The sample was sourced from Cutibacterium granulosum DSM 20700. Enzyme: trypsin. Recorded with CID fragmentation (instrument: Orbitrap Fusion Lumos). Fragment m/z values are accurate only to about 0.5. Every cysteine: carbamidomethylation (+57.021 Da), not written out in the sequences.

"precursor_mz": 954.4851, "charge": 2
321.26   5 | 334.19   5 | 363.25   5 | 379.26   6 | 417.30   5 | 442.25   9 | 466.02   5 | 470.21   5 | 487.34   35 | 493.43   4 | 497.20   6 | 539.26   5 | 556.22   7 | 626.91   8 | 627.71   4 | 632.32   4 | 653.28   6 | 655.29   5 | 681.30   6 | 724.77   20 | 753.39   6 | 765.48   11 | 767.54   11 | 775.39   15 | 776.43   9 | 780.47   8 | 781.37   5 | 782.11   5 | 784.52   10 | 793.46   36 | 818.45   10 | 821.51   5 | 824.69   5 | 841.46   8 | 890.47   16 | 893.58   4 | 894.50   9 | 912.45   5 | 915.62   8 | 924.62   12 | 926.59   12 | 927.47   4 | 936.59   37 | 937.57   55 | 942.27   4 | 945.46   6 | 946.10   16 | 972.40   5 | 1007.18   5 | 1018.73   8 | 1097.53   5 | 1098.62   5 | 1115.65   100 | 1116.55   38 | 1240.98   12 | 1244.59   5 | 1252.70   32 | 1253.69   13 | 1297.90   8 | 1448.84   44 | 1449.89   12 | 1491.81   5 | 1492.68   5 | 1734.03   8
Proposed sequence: CVSLPVHPSLSQADLER
Probability correct: 0.99
Molecular formula: C81H134N24O27S | Intensity explained: 52% | Cleavages seen: 7 of 16 | Precursor neutral mass: 1906.956 Da | Cleavage: one end was not made by the enzyme
Fragment annotation:
- 417.30: y3+
- 442.25: b4-H2O+
- 539.26: b5-H2O+
- 626.91: y11++
- 724.77: y13++
- 765.48: a7+
- 775.39: b7-H2O+
- 776.43: b7-H2O+ isotope
- 793.46: b7+
- 818.45: y7+
- 890.47: b8+
- 945.46: p-H2O++
- 1097.53: y10-H2O+
- 1098.62: y10-NH3+
- 1115.65: y10+
- 1116.55: y10+ isotope
- 1252.70: y11+
- 1253.69: y11+ isotope
- 1448.84: y13+
- 1449.89: y13+ isotope
- 1491.81: b14+
- 1492.68: b14+ isotope
- 1734.03: b16+